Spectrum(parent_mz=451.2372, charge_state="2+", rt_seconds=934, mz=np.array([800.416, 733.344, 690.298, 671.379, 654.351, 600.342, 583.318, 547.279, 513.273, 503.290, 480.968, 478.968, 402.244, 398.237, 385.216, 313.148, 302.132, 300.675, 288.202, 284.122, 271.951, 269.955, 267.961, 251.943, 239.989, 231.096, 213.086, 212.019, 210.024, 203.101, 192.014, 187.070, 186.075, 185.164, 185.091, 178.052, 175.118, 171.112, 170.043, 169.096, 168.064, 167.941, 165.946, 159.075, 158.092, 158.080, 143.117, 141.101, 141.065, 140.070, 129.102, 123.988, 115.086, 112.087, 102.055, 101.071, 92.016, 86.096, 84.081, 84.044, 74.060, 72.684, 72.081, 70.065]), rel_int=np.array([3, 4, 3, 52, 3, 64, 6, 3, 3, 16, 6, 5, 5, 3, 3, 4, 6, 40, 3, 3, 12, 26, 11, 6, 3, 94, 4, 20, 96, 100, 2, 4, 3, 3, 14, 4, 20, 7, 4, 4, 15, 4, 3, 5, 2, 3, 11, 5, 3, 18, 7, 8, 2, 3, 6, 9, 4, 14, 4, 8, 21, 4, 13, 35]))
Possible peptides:
1) TEAPTNLR | 99%
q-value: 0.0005 | Taxon: Nitrospira moscoviensis | Precursor neutral mass: 900.460 Da | Order not shown by the fragments: none
Ions assigned:
175.118,y1
288.202,y2
402.244,y3
503.290,y4
600.342,y5
300.675,y5(2+)
671.379,y6
800.416,y7
231.096,b2
302.132,b3
158.092,y1-NH3
385.216,y3-NH3
583.318,y5-NH3
654.351,y6-NH3
213.086,b2-H2O
284.122,b3-H2O
74.060,a1
203.101,a2
141.101,internal AP-CO
169.096,internal AP
313.148,internal PTN
70.065,imm(P)
84.044,imm(E-H2O)
86.096,imm(L/I)
102.055,imm(E)
112.087,imm(R-NH3)

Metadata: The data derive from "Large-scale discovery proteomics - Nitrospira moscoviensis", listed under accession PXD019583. Derived from Nitrospira moscoviensis. Sample conditions: run type: fraction series; strain: M-1; genome: NZ_CP011801.1; material: cells; medium: NOB mineral salts medium with nitrite; setting: membrane bioreactor, steady state; extract: soluble protein fraction, high pH reversed-phase fractionated; fraction: high pH fraction 1. Digested with trypsin. The instrument used was Q Exactive.